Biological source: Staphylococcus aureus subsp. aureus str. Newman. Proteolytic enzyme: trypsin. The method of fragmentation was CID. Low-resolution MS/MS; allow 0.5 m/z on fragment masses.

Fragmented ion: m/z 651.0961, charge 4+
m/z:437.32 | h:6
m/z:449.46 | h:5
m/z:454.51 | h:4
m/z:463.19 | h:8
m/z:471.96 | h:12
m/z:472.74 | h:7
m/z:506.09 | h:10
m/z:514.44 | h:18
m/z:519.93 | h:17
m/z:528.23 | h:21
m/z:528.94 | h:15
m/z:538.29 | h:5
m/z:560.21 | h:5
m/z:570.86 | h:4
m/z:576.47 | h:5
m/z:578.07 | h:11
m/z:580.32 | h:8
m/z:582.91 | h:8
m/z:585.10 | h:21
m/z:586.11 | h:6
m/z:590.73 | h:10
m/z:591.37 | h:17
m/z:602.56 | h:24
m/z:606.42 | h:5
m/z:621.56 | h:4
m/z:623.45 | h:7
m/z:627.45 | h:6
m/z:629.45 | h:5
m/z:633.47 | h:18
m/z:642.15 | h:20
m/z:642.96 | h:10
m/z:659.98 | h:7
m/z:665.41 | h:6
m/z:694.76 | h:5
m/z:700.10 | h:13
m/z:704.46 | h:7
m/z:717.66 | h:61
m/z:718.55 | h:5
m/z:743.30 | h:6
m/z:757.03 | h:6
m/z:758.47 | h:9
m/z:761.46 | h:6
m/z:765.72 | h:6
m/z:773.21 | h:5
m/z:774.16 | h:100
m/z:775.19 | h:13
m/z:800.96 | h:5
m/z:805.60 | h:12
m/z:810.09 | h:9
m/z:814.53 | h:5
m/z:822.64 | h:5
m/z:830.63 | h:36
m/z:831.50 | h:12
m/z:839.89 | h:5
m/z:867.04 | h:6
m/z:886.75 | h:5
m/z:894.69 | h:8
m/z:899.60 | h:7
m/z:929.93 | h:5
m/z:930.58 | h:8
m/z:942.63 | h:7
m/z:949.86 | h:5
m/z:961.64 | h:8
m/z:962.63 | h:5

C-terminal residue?
It is lysine (K).

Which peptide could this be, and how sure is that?
SNKHIYAQIIDDNKGVTLAQASSK - 99%

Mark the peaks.
591.37 is y6, 704.46 is y7 +L, 805.60 is y8 +T, 961.64 is y10 +GV, 602.56 is y12++ +NK, 717.66 is y14++ +DD, 774.16 is y15++ +I, 830.63 is y16++ +I, 894.69 is y17++ +Q, 758.47 is y21+++, 580.32 is b5, 743.30 is b6 +Y, 814.53 is b7 +A, 942.63 is b8 +Q, 471.96 is b8++, 585.10 is b10++ +II, 700.10 is b12++ +DD, 962.63 is y10 isotope

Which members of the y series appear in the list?
y6, y7, y8, y10, y12, y14, y15, y16, y17 and y21.

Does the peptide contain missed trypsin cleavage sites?
The number of missed sites is 2: after K3 and K14.

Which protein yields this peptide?
Large ribosomal subunit protein uL18 (rplR, A6QJ76), residues 36 to 59.